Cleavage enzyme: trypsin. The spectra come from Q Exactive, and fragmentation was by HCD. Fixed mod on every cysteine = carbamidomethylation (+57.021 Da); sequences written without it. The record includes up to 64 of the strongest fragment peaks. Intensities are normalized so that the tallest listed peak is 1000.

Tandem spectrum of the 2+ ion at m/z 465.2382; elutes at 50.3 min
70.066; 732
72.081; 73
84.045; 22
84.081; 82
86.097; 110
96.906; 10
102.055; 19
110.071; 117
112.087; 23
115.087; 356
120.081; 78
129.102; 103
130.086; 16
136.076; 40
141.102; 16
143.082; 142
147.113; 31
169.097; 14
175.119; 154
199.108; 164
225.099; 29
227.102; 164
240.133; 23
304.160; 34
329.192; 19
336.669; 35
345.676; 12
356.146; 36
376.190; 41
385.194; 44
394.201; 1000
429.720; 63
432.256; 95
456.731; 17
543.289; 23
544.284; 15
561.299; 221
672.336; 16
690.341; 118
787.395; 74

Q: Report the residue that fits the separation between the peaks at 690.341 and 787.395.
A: Spacing 97.054 -> proline (P), residue mass 97.053.

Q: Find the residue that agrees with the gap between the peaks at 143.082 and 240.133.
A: The difference is 97.051, which corresponds to proline (P), residue mass 97.053.

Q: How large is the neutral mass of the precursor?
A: M = (m/z − 1.00728) × 2 = 928.462 Da.

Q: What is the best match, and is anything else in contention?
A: AAPDSINNK
Est. probability: 90%
Alternative assignments: nothing close

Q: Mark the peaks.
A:
70.066  imm. P
84.081  imm. K-NH3
86.097  imm. L/I
115.087  a(2)
129.102  y(1)-H2O
130.086  y(1)-NH3
141.102  AP-CO internal
143.082  b(2)
147.113  y(1)
169.097  AP internal
240.133  b(3)
336.669  y(6)-H2O++
345.676  y(6)++
385.194  y(7)-H2O++
394.201  y(7)++
429.720  y(8)++
672.336  y(6)-H2O
690.341  y(6)
787.395  y(7)

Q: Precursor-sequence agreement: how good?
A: The m/z should be 465.2380 in theory, so the error is +0.5 ppm.